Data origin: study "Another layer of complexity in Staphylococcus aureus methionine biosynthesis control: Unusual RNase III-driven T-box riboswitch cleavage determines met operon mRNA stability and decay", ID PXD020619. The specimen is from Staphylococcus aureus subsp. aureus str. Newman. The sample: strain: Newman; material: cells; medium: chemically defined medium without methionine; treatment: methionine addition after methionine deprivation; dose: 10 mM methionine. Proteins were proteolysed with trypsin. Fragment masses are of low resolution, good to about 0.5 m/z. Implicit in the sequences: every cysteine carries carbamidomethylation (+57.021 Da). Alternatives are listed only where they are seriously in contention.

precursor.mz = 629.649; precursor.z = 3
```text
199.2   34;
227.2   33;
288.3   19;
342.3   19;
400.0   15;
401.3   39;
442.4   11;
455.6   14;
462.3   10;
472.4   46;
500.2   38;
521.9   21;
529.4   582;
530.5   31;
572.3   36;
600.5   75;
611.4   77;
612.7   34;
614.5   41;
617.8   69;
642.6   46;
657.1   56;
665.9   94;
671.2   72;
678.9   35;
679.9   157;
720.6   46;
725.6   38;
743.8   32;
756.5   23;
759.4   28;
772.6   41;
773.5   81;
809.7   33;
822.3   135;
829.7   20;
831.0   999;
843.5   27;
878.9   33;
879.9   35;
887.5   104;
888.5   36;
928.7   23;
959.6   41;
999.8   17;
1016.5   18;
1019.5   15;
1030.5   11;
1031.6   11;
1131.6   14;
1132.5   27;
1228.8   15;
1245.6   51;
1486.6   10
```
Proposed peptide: ENVVSENDNIIQNRSR, very likely, 90%
Backbone bonds with an ion: 8 of 15 | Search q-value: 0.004 | Measured neutral mass: 1885.925 Da
Assignments:
529.4,b5
679.9,y11²⁺
822.3,y14²⁺
887.5,b8
773.5,y6
642.6,y5-H2O
614.5,b11²⁺
772.6,b7
401.3,y3-NH3
888.5,b8 M+1
879.9,y15²⁺
227.2,b2-NH3
530.5,b5 M+1
756.5,y6-NH3
442.4,b4